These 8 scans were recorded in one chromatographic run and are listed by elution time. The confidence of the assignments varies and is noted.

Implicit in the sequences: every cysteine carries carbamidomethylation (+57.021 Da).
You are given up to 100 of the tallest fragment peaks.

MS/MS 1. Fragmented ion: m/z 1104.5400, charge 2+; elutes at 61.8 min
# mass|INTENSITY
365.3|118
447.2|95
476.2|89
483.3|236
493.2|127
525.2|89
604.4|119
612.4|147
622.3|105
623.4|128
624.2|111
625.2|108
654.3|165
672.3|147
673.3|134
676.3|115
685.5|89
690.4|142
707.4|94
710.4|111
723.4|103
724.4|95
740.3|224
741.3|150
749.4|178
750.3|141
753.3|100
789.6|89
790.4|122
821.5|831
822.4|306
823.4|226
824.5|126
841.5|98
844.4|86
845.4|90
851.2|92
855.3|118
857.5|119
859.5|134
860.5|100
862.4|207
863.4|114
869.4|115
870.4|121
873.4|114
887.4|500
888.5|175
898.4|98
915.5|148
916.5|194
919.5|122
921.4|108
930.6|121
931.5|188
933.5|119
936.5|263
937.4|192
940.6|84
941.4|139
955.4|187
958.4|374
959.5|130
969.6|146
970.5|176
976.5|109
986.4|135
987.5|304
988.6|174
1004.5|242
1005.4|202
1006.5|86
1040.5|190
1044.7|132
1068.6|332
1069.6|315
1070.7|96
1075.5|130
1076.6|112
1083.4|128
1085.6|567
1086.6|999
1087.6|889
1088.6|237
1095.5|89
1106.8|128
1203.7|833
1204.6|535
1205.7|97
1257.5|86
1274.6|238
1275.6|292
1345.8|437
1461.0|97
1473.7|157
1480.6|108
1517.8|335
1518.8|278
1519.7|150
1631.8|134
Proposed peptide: FDSINLGDAAVPADAQEQFAK isolated at M+1 (0.98)
Observed mass: 2207.065 Da (M+1 peak)
Labelled peaks:
- b11-NH3 or y10-H2O, 1086.6
- y11, 1203.7
- y7, 821.5
- b11-H2O, 1085.6
- y11 iso1, 1204.6
- y13, 1345.8
- y15, 1517.8
- y7 iso1, 822.4
- b10-NH3, 987.5
- y15 iso1, 1518.8
- y8, 936.5
- b10, 1004.5
- y12, 1274.6
- b8, 862.4
- b9-NH3, 916.5
- y8 iso1, 937.4
- b10-NH3 iso1, 988.6
- b9-H2O, 915.5
- b6-H2O, 672.3
- b6, 690.4
- b10-H2O, 986.4
- y4, 493.2
- y8-NH3, 919.5
- y5-H2O, 604.4
- b9, 933.5
- y3, 365.3
- b8 iso1, 863.4
- y5, 622.3
- b8-NH3, 845.4
- b8-H2O, 844.4

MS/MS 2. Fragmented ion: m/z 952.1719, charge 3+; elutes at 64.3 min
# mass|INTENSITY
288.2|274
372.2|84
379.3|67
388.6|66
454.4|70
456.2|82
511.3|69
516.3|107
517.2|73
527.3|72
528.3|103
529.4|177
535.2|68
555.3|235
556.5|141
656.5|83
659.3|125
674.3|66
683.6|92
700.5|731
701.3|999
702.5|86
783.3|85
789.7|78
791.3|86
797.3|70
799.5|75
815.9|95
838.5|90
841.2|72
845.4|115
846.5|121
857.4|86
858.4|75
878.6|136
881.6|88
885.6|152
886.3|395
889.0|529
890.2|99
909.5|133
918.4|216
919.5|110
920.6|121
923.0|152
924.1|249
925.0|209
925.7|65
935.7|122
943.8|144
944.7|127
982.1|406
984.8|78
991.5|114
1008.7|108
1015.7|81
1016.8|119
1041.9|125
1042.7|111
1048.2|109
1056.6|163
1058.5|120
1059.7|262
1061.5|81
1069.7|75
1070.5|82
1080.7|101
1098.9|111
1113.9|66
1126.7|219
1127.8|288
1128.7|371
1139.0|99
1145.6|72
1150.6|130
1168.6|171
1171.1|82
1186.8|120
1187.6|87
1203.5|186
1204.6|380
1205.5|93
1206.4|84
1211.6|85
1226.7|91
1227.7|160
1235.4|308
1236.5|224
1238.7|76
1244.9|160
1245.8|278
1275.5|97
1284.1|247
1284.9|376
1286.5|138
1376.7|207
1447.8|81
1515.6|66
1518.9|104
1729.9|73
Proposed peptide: LRDAVPILYTGSN(+0.98)DLVAHECILDLR (0.80) / LRDAVPILYTGSNDLVAHECILDLR isolated at M+1 (0.10)
A deamidated peptide is hard to tell from a heavier isotope of the unmodified one.
Observed mass: 2853.494 Da
Labelled peaks for the leading candidate:
- b13^2, 701.3
- y22^2, 1235.4
- y2, 288.2
- b23^2 or y23-H2O^2, 1284.1
- b5, 555.3
- y9, 1126.7
- y7, 918.4
- b8, 878.6
- y20^2, 1150.6
- y7 iso1, 919.5
- y4, 516.3
- y8^2, 528.3
- b15^2, 815.9
- b22^2 or y22-H2O^2, 1226.7
- y15^2, 857.4
- b4, 456.2
- a5, 527.3
- b20^2, 1113.9

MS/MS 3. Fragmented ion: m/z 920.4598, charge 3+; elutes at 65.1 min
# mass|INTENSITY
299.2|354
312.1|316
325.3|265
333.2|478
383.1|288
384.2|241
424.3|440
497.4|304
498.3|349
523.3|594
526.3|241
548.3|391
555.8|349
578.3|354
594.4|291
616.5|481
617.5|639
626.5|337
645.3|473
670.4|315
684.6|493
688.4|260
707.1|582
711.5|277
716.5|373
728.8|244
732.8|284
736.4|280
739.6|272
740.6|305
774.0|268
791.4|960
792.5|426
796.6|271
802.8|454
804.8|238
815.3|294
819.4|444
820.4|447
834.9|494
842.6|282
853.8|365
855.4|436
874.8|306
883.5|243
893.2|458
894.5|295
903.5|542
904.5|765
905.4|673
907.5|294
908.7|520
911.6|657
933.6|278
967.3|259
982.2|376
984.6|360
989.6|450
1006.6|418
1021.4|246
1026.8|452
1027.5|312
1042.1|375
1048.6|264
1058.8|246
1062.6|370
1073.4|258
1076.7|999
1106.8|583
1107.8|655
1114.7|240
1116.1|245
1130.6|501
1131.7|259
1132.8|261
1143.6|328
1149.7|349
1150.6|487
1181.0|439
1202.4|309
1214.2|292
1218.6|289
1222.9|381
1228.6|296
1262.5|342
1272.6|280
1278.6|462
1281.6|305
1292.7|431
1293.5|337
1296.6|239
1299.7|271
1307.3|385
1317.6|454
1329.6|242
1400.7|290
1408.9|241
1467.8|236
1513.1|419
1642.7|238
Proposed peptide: GQIVIDGIHVGDYVDDSALDQSQSVK isolated at M+1 (0.99)
Observed mass: 2758.358 Da (M+1 peak)
Labelled peaks:
- y7, 791.4
- y8, 904.5
- b13^2, 684.6
- y3, 333.2
- y22^2, 1181.0
- y12, 1292.7
- y7 iso1, 792.5
- y5, 548.3
- y18^2, 982.2
- b20^2, 1042.1
- y10, 1062.6
- b19^2, 984.6
- b3, 299.2
- b22^2, 1149.7
- y12 iso1, 1293.5
- b6, 626.5
- b9, 933.6
- b8, 796.6
- b17-H2O^2, 883.5

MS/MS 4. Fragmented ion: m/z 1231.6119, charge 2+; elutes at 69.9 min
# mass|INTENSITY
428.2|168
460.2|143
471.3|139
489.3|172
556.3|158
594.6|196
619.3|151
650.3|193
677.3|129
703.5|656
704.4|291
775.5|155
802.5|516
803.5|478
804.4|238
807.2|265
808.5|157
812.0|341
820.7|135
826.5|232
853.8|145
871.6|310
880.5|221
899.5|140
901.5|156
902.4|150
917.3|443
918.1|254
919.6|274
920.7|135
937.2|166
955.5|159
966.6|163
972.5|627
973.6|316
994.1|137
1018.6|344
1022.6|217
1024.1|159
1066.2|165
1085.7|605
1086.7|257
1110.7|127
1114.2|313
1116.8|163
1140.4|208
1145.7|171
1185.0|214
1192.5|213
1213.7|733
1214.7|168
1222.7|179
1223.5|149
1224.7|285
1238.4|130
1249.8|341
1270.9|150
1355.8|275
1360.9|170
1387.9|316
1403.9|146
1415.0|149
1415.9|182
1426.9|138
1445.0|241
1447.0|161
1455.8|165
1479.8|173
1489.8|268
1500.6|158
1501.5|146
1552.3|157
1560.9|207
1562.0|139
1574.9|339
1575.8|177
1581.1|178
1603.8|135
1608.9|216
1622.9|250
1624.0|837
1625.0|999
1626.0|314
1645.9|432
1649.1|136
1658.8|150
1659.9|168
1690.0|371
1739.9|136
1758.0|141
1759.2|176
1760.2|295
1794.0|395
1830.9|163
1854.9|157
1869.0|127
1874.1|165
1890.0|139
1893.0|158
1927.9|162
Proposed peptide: not identified
Observed mass: 2461.209 Da

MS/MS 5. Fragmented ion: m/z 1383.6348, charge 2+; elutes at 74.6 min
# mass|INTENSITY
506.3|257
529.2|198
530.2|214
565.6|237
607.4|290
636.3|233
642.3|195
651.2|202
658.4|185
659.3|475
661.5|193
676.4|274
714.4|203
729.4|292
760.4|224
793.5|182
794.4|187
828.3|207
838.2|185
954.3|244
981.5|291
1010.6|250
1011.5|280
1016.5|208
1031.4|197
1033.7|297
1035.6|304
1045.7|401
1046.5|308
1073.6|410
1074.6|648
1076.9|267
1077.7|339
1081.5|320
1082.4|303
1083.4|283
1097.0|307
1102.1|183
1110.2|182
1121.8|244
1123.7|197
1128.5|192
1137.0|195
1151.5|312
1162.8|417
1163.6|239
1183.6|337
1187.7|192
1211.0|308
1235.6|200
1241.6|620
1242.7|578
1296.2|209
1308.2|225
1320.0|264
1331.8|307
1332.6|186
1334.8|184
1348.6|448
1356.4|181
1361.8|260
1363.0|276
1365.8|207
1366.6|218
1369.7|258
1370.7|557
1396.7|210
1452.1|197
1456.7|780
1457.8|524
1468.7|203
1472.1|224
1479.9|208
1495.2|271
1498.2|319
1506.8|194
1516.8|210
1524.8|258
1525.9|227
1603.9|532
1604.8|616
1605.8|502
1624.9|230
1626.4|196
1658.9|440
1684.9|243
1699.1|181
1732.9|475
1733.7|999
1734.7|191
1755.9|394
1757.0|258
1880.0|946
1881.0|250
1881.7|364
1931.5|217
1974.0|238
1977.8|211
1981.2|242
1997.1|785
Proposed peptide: GTQFLEPLFEFSGACAGCGETPYVK isolated at M+1 (0.99)
Observed mass: 2765.255 Da (M+1 peak)
Labelled peaks:
- y17, 1880.0
- y14, 1456.7
- y11, 1241.6
- y15 iso1, 1604.8
- y11 iso1, 1242.7
- y15, 1603.9
- y14 iso1, 1457.8
- y16, 1732.9
- b10, 1162.8
- y19^2, 1045.7
- b16, 1755.9
- y10, 1081.5
- b9, 1033.7
- y5, 607.4
- b6, 676.4
- b14, 1524.8
- b16 iso1, 1757.0
- y13, 1369.7
- y4, 506.3
- y9, 1010.6
- y17 iso1, 1881.0
- b15, 1684.9
- b10 iso1, 1163.6
- b14 iso1, 1525.9
- b12, 1396.7
- b9-NH3, 1016.5
- b14-H2O, 1506.8
- b6-H2O, 658.4
- y20^2, 1110.2
- y7, 793.5

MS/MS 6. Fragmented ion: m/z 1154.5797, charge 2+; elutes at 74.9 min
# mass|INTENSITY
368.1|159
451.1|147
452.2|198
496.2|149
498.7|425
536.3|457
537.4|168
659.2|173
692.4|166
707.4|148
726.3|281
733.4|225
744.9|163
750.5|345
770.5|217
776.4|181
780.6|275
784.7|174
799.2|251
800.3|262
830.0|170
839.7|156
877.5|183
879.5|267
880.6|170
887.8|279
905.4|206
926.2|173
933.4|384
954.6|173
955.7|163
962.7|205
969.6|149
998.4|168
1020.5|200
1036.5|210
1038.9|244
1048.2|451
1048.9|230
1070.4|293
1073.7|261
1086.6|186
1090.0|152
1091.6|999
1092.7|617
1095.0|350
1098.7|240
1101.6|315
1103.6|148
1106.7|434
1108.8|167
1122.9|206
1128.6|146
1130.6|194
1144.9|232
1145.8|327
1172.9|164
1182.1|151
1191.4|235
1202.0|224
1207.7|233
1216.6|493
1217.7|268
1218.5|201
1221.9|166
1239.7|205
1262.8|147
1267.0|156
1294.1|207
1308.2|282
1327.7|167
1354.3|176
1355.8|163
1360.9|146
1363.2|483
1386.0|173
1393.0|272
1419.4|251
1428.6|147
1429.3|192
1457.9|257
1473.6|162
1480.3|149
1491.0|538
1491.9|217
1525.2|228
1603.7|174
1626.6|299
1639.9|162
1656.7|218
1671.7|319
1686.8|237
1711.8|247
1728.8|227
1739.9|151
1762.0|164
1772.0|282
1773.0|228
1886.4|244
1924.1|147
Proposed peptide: ALEALATFHFDPDEVDFLTR isolated at M+1 (0.65)
Observed mass: 2307.145 Da (M+1 peak)
Labelled peaks:
- y9, 1091.6
- y9 iso1, 1092.7
- b11, 1216.6
- y4, 536.3
- y6, 750.5
- b10, 1101.6
- b11 iso1, 1217.7
- y7, 879.5
- y6-NH3, 733.4
- b15, 1656.7
- b9, 954.6
- y7 iso1, 880.6
- y4 iso1, 537.4
- b13, 1428.6

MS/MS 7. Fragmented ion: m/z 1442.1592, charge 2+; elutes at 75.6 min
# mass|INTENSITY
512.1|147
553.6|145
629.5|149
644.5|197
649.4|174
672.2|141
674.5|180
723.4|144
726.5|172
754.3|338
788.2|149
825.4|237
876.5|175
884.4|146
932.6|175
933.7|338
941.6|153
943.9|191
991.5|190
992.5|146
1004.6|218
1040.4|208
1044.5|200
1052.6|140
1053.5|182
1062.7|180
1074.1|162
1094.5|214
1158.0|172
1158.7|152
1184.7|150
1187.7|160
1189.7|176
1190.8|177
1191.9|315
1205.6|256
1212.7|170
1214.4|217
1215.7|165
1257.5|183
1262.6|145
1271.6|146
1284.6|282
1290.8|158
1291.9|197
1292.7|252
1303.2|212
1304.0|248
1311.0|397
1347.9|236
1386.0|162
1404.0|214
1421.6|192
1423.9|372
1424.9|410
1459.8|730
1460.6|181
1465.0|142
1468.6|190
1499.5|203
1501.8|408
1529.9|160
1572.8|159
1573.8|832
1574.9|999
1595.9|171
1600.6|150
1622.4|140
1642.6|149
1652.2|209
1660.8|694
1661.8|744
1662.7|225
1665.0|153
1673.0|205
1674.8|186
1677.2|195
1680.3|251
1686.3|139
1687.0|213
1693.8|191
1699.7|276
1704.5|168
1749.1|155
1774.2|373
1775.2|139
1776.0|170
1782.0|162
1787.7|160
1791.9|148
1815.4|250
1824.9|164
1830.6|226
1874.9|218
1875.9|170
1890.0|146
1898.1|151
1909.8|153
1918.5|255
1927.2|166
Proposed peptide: NMQWDFWTLSPESAHQVAYLMGDR isolated at M+1 (0.75)
Observed mass: 2882.304 Da (M+1 peak)
Labelled peaks:
- y14 iso1, 1574.9
- y14, 1573.8
- y15 iso1, 1661.8
- y15, 1660.8
- y16, 1774.2
- y6, 754.3
- b9-NH3, 1205.6
- b10-NH3, 1292.7
- y7, 825.4
- y17, 1874.9
- b14, 1693.8
- b7-NH3, 991.5
- y12^2, 674.5
- y10, 1189.7
- y17 iso1, 1875.9
- b7-NH3 iso1, 992.5
- y9, 1052.6
- y16 iso1, 1775.2

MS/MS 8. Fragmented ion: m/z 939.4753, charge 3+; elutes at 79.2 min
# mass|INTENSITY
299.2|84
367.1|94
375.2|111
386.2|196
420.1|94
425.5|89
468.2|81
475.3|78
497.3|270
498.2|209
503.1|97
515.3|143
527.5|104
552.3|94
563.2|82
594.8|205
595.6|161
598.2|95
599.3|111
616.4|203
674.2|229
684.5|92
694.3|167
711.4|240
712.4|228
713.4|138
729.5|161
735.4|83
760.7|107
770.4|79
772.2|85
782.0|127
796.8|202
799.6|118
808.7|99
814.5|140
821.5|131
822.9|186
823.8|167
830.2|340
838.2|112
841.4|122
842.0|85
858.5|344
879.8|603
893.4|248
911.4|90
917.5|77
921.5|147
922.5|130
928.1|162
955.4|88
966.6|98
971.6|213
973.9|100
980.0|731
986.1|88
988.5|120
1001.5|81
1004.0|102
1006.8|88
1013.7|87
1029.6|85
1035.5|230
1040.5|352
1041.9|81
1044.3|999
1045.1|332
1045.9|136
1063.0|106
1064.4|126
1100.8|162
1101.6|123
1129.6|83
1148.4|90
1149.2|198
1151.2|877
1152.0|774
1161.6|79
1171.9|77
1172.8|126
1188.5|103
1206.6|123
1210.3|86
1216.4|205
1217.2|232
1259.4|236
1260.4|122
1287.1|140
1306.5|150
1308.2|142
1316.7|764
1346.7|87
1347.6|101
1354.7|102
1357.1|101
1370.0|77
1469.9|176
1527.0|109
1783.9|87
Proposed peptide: ALNSETIESIINALGTGVHEEFDLDK isolated at M+1 (0.95) / ALNSETIESIIN(+0.98)ALGTGVHEEFDLDK (0.05)
A deamidated peptide is hard to tell from a heavier isotope of the unmodified one.
Observed mass: 2815.404 Da (M+1 peak)
Labelled peaks for the leading candidate:
- y19^2, 1044.3
- y21^2, 1151.2
- y16^2, 879.8
- b10-H2O, 1040.5
- b8, 858.5
- b5-H2O, 497.3
- b7-H2O, 711.4
- y23^2, 1259.4
- y10^2, 594.8
- b6, 616.4
- b4, 386.2
- y15^2, 822.9
- b14, 1469.9
- y20^2, 1100.8
- b7, 729.5
- b5, 515.3
- b8-NH3, 841.4
- y3, 375.2
- b6-NH3, 599.3
- b15, 1527.0
- y10, 1188.5
- b6-H2O, 598.2
- b18, 1783.9
- y12, 1346.7
- b3, 299.2
- b14^2, 735.4
- b11, 1171.9
- a9, 917.5

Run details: The sample under study is from Cutibacterium granulosum DSM 20700. The proteins underwent trypsin digestion. Measured on Orbitrap Fusion Lumos (CID). Fragment tolerance: 0.5 m/z.